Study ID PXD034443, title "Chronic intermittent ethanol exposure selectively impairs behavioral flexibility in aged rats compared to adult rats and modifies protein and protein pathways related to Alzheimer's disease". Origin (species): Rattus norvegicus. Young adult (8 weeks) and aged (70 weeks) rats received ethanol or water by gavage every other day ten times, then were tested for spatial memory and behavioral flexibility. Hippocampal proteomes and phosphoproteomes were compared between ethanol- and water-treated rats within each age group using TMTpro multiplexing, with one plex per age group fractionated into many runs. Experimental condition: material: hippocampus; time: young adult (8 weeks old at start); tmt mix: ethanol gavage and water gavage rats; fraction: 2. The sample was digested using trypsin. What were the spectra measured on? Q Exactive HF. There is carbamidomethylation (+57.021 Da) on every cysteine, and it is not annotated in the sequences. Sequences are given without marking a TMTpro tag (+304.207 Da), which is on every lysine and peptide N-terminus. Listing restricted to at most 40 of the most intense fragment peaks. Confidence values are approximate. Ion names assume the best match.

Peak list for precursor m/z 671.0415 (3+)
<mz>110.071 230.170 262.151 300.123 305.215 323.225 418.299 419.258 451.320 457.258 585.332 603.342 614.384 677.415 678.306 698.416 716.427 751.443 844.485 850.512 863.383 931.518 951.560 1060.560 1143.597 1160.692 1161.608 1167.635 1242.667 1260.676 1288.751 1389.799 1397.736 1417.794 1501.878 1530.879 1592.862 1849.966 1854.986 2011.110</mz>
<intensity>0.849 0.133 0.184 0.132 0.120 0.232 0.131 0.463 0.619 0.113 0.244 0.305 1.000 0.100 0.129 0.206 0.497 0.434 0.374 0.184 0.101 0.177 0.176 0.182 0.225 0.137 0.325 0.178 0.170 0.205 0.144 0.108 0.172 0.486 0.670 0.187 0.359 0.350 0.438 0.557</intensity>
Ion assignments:
y1	451.320
y2	614.384
y3	751.443
y4	850.512
y5	951.560
y7	1167.635
y11	1592.862
b1	419.258
b3	603.342
b4	716.427
b5	844.485
b6	931.518
b7	1060.560
b8	1161.608
b9	1260.676
b10	1397.736
b3-18	585.332
b4-18	698.416
b8-18	1143.597
b9-18	1242.667
precursor	2011.110
H immonium	110.071
cleaved tag	305.215
Best match: NPSLQSETVHYK
Certainty: 0.99
Other possibilities: n/a
Calculated mass: 2010.1031 Da
Error: -0.2 ppm
Bonds covered: 10 of 11
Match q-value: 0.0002
Organism: Rattus norvegicus
Observed mass: 2010.103 Da
Order not fixed by the main ion series: P2-S3